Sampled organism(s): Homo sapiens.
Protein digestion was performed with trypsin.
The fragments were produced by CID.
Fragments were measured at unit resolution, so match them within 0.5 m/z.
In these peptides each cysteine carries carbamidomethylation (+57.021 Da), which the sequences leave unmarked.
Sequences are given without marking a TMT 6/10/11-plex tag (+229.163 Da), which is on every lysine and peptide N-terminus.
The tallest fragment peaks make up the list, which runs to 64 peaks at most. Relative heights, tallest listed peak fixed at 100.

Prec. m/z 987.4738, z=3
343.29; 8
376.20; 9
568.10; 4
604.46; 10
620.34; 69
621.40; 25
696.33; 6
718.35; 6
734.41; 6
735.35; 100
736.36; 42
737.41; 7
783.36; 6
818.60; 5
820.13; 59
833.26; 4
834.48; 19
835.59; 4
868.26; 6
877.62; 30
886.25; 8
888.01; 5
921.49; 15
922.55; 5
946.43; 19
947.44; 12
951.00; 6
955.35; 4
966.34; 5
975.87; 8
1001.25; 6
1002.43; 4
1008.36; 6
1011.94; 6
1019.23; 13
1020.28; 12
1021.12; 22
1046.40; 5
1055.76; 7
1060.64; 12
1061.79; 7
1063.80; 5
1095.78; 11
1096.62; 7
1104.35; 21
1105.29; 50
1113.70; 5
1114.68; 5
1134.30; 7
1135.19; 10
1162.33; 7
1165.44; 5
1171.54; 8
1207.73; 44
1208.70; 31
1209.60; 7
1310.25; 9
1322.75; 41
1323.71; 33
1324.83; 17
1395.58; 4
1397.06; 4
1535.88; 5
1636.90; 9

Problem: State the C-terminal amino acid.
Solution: Lysine (K)

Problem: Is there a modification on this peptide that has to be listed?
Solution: Negative.

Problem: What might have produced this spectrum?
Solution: LPQQSYNFDPDTCDESVDPFK
Chance of being right: 0.99

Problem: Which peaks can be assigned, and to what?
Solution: 343.29: b1, 376.20: y1, 604.46: b8 2+, 620.34: y3, 621.40: y3 iso1, 696.33: b4, 718.35: y4-NH3, 735.35: y4, 736.36: y4 iso1, 783.36: b5, 818.60: b12 2+, 820.13: y12 2+, 834.48: y5, 835.59: y5 iso1, 877.62: y13 2+, 921.49: y6, 922.55: y6 iso1, 946.43: b6, 947.44: b6 iso1, 951.00: y14 2+, 1060.64: b7, 1061.79: b7 iso1, 1104.35: b17-H2O 2+, 1113.70: b17 2+, 1165.44: y8, 1207.73: b8, 1208.70: b8 iso1, 1322.75: b9, 1323.71: b9 iso1

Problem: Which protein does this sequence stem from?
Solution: Transforming acidic coiled-coil-containing protein 2 (TACC2, O95359), residues 2362 to 2382.

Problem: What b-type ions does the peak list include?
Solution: b1, b4, b5, b6, b7, b8, b9, b12 and b17.

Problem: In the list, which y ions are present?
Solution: y1, y3, y4, y5, y6, y8, y12, y13 and y14.